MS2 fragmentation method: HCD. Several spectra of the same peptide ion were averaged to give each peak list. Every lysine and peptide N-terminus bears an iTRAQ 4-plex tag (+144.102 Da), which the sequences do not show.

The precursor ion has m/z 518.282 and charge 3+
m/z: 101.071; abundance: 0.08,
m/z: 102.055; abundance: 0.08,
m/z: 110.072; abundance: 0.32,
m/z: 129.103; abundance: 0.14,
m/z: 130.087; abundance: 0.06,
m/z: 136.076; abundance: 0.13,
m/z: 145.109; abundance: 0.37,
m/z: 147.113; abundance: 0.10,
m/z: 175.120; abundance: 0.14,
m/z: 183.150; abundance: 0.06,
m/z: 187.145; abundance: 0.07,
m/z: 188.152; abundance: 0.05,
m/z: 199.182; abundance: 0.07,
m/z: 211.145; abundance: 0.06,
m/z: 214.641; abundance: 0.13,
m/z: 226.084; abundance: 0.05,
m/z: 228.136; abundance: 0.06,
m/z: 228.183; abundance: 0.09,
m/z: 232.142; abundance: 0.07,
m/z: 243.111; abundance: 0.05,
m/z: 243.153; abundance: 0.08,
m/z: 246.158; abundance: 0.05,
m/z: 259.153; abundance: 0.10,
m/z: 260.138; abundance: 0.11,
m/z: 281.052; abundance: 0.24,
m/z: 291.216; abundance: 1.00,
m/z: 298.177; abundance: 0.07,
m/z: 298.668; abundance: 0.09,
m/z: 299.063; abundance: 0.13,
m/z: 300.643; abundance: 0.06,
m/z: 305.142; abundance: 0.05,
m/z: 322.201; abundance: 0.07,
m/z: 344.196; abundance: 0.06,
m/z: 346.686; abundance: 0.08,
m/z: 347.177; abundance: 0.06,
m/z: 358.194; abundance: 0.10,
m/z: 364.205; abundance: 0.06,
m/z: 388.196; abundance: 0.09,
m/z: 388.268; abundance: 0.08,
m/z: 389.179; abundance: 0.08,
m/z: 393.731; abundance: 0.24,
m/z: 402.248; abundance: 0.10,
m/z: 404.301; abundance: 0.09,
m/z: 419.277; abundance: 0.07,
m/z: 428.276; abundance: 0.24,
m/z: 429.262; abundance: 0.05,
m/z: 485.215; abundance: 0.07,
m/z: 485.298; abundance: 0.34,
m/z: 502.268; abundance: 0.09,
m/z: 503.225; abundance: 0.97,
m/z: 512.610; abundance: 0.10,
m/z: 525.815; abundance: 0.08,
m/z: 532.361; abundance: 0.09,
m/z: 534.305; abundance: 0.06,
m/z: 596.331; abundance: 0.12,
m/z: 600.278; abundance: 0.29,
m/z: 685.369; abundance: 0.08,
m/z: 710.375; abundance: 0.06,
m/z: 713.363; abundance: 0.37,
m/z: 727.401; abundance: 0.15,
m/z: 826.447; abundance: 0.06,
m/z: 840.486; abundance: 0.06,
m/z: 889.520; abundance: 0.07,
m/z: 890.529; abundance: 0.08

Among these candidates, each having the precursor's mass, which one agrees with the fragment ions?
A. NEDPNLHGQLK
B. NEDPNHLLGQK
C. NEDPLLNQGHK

Choose C, NEDPLLNQGHK.

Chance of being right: 99%
Explained peaks: 291.216: y1 | 503.225: b3 | 145.109: whole tag | 713.363: b5 | 485.298: y3 | 110.072: imm. H | 600.278: b4 | 428.276: y2 | 727.401: y5 | 214.641: y2++ | 596.331: y4-NH3 | 259.153: b1 | 512.610: precursor-NH3+++ | 388.196: b2 | 298.668: y4-NH3++ | 525.815: y8++ | 243.153: y3++ | 102.055: imm. E | 101.071: imm. Q | 685.369: a5 | 485.215: b3-H2O | 826.447: b6 | 183.150: int. PL-CO | 228.136: int. LN | 710.375: y5-NH3 | 840.486: y6 | 211.145: int. PL | 364.205: y5++ | 243.111: int. NQ